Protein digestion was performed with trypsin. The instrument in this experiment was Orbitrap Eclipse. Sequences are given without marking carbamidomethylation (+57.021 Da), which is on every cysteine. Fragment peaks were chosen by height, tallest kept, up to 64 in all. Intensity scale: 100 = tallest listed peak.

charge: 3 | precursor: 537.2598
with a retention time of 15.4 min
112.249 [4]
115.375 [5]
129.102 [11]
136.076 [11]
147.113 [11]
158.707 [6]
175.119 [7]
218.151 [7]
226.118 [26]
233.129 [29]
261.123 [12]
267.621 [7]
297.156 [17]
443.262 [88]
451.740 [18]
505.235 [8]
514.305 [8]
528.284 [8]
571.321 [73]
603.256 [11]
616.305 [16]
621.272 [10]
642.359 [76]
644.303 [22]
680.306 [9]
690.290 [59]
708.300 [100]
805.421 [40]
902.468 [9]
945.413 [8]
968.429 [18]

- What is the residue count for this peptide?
  It has 15 residues.

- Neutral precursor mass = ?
  1608.758 Da, i.e. (m/z − 1.00728) × 3.

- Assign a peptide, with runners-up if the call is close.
  RM[Oxidation]ETSSPYAGAPQAK
Assignment confidence: very high

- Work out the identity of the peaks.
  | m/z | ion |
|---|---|
| 129.102 | y1-H2O+ |
| 136.076 | immonium Y |
| 147.113 | y1+ |
| 218.151 | y2+ |
| 226.118 | int PQ |
| 233.129 | int PY-CO |
| 261.123 | int PY |
| 267.621 | b4++ |
| 297.156 | int APQ |
| 443.262 | y4+ |
| 451.740 | y9++ |
| 514.305 | y5+ |
| 571.321 | y6+ |
| 603.256 | b5-H2O+ |
| 621.272 | b5+ |
| 642.359 | y7+ |
| 644.303 | b6-CH4SO+ |
| 680.306 | a6+ |
| 690.290 | b6-H2O+ |
| 708.300 | b6+ |
| 805.421 | y8+ |
| 902.468 | y9+ |
| 968.429 | b8+ |

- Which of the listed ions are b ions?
  b4, b5, b6 and b8.

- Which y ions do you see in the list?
  y1, y2, y4, y5, y6, y7, y8 and y9.